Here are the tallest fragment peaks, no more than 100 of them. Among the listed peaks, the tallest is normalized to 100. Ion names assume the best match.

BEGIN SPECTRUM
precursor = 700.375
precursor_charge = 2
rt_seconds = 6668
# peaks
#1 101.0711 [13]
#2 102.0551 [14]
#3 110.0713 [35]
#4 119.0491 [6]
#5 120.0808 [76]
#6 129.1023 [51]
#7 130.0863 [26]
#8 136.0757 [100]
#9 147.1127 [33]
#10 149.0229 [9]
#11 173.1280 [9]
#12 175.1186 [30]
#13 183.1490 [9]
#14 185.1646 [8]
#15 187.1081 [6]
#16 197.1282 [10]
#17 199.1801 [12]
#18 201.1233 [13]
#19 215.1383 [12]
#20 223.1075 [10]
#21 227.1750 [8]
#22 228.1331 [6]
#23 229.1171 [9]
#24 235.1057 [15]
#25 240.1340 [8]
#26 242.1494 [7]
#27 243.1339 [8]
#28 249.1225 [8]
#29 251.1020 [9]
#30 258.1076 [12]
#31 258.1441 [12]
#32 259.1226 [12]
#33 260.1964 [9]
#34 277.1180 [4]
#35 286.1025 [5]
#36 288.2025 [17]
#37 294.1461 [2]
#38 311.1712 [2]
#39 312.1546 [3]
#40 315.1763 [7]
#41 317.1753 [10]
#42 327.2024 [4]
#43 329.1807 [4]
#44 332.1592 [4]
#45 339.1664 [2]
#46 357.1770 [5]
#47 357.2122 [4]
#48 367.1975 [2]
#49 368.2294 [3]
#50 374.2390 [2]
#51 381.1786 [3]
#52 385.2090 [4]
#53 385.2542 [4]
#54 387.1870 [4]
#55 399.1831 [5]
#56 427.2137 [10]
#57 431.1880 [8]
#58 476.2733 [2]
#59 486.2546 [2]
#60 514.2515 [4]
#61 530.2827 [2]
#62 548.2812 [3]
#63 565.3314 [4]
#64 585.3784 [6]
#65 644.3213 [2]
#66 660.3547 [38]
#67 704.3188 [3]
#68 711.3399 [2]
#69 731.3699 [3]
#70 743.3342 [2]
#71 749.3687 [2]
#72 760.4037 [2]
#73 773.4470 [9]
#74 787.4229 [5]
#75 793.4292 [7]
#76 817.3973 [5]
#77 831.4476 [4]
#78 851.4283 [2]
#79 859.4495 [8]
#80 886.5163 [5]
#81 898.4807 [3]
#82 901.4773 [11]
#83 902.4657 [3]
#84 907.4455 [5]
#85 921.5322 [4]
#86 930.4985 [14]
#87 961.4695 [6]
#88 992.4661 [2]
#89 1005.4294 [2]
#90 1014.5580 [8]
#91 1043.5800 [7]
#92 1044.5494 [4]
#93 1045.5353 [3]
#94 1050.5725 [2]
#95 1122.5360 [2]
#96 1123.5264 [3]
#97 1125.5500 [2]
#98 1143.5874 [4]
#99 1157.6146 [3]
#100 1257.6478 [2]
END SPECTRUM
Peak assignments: {"y(1) +K": 147.1127, "y(2) +I": 260.1964, "y(5) +ASF": 565.3314, "y(8) +KDI": 921.5322, "y(9) +E": 1050.5725, "b(2) +YS": 251.1020, "y(1)-H2O": 129.1023, "y(1)-NH3": 130.0863, "b(3)-H2O": 332.1592, "b(6)-H2O": 704.3188, "b(7)-H2O": 817.3973, "b(10)-H2O": 1122.5360, "b(10)-NH3": 1123.5264, "a(2)": 223.1075, "int(VEK)": 357.2122, "int(DIAS)": 387.1870, "int(EKDI)": 486.2546, "immonium E": 102.0551, "immonium F": 120.0808, "immonium Y": 136.0757}
Proposed peptides:
1. YSVEKDIASFIK (98%)
PTMs: none; Elemental formula: C65H102N14O20; Monoisotopic mass: 1398.7395 Da; Backbone bonds with an ion: 6 of 11; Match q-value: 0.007; Precursor neutral mass: 1398.735 Da; Order taken from the database: Y1-S2, K5-I7, A8-F10

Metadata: Taxonomy: Schistosoma mansoni. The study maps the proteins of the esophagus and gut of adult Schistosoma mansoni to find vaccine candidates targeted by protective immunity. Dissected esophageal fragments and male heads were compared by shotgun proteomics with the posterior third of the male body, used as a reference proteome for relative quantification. Conditions of this sample: material: male posterior third (back end); time: adult, 45 days after mouse infection; sex: male. The proteins had been digested by trypsin.